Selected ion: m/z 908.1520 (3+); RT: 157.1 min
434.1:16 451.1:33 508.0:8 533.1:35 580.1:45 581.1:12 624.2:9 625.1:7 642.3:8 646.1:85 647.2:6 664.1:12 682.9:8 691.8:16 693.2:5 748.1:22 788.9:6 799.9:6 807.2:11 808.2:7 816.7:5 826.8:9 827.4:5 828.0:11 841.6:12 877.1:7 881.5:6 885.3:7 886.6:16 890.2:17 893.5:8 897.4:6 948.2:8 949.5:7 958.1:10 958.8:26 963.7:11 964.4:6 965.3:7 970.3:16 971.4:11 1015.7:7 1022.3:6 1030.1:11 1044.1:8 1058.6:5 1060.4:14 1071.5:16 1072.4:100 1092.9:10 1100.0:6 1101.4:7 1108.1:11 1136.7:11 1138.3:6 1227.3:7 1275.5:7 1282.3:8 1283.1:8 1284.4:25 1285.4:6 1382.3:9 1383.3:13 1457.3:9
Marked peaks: 451.1 is y1 | 580.1 is y2 | 693.2 is y3 | 807.2 is y4 | 970.3 is y5 | 1227.3 is y7 | 1060.4 is y16++ | 948.2 is b7 | 642.3 is b10++ | 691.8 is b11++ | 748.1 is b12++ | 958.8 is b15++ | 1072.4 is b17++ | 1136.7 is b18++ | 434.1 is y1-NH3 | 581.1 is y2 13C | 971.4 is y5 13C
Top candidate: (tmtpro)-SLVTDGAN(deam)GYVIEQYNIEK(tmtpro)
Probability: 0.90
Mods: a TMTpro tag on the N-terminus, deamidation on N8 and a TMTpro tag on K19 | Molecular formula: C109[13C]14H194N24[15N]4O40 | Theoretical neutral mass: 2721.4358 Da | Mass error: -0.6 ppm | Precursor neutral mass: 2721.434 Da | Order taken from the database: S1-V3, T4-A7, N8-Y10, E13-Q14

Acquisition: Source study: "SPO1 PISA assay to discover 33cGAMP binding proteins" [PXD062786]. The sample analysed here came from Bacillus phage SPO1. Conditions of this sample: material: phage-infected cell lysate; extract: soluble protein after heat treatment (PISA); multiplexed conditions: buffer control, 3′3′-cGAMP 200 µM, 3′3′-cGG 200 µM; heat gradient 48–58 °C. Digestion protease: trypsin. Run on Orbitrap Eclipse, fragmented with CID. Fragment tolerance: 0.5 m/z.